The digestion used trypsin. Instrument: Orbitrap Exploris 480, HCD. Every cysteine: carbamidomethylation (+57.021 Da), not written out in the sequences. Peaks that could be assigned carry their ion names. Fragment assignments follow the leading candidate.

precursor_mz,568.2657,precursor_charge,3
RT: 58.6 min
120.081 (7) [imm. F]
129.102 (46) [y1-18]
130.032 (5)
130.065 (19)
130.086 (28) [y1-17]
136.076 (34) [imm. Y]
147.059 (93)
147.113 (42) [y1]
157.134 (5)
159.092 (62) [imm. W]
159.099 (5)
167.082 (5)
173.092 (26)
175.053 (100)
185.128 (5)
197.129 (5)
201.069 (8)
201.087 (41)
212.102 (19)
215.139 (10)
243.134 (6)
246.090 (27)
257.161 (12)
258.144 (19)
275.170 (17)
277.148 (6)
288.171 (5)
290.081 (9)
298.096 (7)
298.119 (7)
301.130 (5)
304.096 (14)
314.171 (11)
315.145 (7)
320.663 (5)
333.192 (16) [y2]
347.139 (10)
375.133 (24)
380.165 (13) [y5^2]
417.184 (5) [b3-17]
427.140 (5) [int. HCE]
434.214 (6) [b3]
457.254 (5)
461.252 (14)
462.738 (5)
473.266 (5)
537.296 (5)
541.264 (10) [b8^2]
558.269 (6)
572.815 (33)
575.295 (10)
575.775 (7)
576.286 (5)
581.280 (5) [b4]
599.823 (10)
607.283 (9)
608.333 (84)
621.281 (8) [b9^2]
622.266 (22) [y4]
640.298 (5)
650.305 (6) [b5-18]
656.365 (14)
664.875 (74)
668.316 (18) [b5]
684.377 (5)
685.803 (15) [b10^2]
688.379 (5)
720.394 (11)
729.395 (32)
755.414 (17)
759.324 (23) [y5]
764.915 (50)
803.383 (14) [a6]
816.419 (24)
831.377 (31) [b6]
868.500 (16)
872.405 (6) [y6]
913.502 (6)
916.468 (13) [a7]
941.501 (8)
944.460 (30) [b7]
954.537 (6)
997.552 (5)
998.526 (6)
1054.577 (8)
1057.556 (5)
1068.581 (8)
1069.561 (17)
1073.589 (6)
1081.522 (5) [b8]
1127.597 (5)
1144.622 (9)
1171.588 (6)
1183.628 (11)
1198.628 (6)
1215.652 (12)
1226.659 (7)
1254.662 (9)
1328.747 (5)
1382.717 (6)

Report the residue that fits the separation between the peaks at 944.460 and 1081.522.
Difference 137.062, in line with histidine (H) (residue mass 137.059).

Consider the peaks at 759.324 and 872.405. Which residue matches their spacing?
The two peaks differ by 113.081; this matches leucine or isoleucine (L/I), residue mass 113.084.

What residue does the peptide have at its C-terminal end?
K, lysine.

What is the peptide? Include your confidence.
YRNFSYLHCEWK (almost certain, 99%)

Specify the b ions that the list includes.
b3, b4, b5, b6, b7, b8, b9 and b10.

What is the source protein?
Chromodomain-helicase-DNA-binding protein 7 (LOC113501251, A0A7E5WBN9), residues 1421 to 1432.

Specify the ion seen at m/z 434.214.
Identity of m/z 434.214: b3 - the first 3 residues (YRN), charge 1+.

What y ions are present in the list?
y1, y2, y4, y5 and y6.